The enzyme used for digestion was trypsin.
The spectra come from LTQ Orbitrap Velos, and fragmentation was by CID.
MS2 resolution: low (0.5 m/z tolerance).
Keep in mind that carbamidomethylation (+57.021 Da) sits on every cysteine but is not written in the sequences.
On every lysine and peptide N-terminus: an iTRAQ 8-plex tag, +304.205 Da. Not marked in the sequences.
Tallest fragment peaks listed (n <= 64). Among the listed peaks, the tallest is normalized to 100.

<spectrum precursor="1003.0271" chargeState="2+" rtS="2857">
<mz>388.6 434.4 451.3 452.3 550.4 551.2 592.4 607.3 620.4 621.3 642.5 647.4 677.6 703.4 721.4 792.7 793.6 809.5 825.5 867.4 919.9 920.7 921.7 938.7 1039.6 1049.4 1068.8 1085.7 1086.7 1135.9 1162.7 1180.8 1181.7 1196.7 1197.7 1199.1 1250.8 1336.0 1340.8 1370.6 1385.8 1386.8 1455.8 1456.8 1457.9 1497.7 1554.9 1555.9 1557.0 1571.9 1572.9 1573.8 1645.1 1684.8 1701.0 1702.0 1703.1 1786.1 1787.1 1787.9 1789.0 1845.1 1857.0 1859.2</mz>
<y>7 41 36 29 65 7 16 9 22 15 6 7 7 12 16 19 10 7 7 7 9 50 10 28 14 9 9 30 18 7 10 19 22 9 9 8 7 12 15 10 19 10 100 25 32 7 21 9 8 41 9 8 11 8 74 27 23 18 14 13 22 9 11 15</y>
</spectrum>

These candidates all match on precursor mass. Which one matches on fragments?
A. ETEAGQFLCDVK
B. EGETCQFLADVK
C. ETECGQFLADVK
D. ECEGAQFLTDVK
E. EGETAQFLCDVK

The answer is E.

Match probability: 99%
Peaks accounted for: 434.4 -> b1 | 451.3 -> y1 | 550.4 -> y2 | 551.2 -> y2 isotope | 592.4 -> a3 | 607.3 -> y7^2+ | 620.4 -> b3 | 647.4 -> y3-H2O | 703.4 -> b4-H2O | 721.4 -> b4 | 792.7 -> b5 | 793.6 -> b5 isotope | 825.5 -> y4 | 920.7 -> b6 | 921.7 -> b6 isotope | 938.7 -> y5 | 1039.6 -> a7 | 1068.8 -> y6-NH3 | 1085.7 -> y6 | 1086.7 -> y6 isotope | 1162.7 -> b8-H2O | 1180.8 -> b8 | 1196.7 -> y7-NH3 | 1340.8 -> b9 | 1385.8 -> y9 | 1386.8 -> y9 isotope | 1455.8 -> b10 | 1456.8 -> b10 isotope | 1497.7 -> y10-NH3 | 1554.9 -> b11 or y11-NH3 | 1571.9 -> y11 | 1572.9 -> y11 isotope